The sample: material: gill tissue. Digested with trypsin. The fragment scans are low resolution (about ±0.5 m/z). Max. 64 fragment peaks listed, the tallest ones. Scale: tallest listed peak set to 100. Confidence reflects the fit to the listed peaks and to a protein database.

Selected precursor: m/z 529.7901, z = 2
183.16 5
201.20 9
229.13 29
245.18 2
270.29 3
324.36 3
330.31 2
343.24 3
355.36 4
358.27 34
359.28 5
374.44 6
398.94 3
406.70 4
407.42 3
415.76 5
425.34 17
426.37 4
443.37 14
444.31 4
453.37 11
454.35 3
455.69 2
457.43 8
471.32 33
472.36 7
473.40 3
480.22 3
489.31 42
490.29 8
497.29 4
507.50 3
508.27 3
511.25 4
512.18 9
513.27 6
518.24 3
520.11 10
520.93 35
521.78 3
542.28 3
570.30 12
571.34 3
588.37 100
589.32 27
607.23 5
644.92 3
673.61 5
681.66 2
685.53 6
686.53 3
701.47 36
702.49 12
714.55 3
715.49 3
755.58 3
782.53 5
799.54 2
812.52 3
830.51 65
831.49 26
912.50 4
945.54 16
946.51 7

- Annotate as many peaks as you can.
  489.31 = y(4), 245.18 = y(4)++, 588.37 = y(5), 701.47 = y(6), 830.51 = y(7), 415.76 = y(7)++, 945.54 = y(8), 229.13 = b(2), 358.27 = b(3), 471.32 = b(4), 570.30 = b(5), 685.53 = b(6), 799.54 = b(7), 912.50 = b(8), 812.52 = y(7)-H2O, 453.37 = b(4)-H2O, 201.20 = a(2), 330.31 = a(3), 443.37 = a(4), 520.93 = precursor-H2O++, 359.28 = b(3) 13C, 454.35 = b(4)-H2O 13C, 490.29 = y(4) 13C, 589.32 = y(5) 13C, 686.53 = b(6) 13C, 702.49 = y(6) 13C, 831.49 = y(7) 13C, 946.51 = y(8) 13C

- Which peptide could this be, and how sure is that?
  IDEIVDNLK
Reliability: 99%
Next best: none in contention

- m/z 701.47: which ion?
  The peak at m/z 701.47 belongs to y(6), i.e. the last 6 residues (IVDNLK), charge 1+.

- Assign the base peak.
  The m/z 588.37 peak is y(5), meaning the last 5 residues (VDNLK), charge 1+.

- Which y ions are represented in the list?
  y4, y5, y6, y7 and y8.

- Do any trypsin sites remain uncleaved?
  It has none.